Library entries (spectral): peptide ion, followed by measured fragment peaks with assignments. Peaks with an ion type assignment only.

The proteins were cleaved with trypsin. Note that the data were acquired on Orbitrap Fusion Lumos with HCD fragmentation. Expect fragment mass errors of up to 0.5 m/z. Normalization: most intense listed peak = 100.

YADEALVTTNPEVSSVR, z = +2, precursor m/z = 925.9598
175.12   4% = y1
207.10   4% = a2
235.13   4% = b2
350.17   11% = b3
448.25   7% = y4
449.21   3% = y4 isotope
451.23   5% = a4
461.19   3% = b4-H2O
479.21   4% = b4
522.27   5% = a5
530.29   3% = y5-NH3
532.22   3% = b5-H2O
547.32   9% = y5
550.29   11% = b5
635.36   3% = a6
645.32   4% = b6-H2O
663.34   11% = b6
664.35   3% = b6 isotope
734.39   3% = a7
762.45   3% = b7
773.48   29% = y7
774.51   10% = y7 isotope
845.41   3% = b8-H2O
870.42   4% = y8-NH3
887.54   19% = y8
888.56   4% = y8 isotope
988.55   26% = y9
989.62   11% = y9 isotope
1071.57   3% = y10-H2O
1072.60   4% = y10-NH3
1089.58   100% = y10
1090.58   37% = y10 isotope
1170.63   4% = y11-H2O
1188.68   62% = y11
1189.62   30% = y11 isotope
1301.74   32% = y12
1302.71   20% = y12 isotope
1372.78   13% = y13
1373.86   7% = y13 isotope
1501.84   3% = y14
P(correct): 99%

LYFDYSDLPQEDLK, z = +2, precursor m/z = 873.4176
249.11   66% = a2
277.19   39% = b2
375.32   7% = y3
424.18   6% = b3
504.30   9% = y4
539.22   8% = b4
632.29   7% = y5
674.50   5% = a5
729.46   100% = y6
730.42   29% = y6 isotope
842.51   37% = y7
843.60   12% = y7 isotope
864.70   5% = precursor-H2O++
957.52   18% = y8
958.47   12% = y8 isotope
1044.60   52% = y9
1045.58   20% = y9 isotope
1207.58   35% = y10
1208.62   15% = y10 isotope
1322.65   41% = y11
1323.58   22% = y11 isotope
1469.76   35% = y12
1470.76   22% = y12 isotope
P(correct): 99%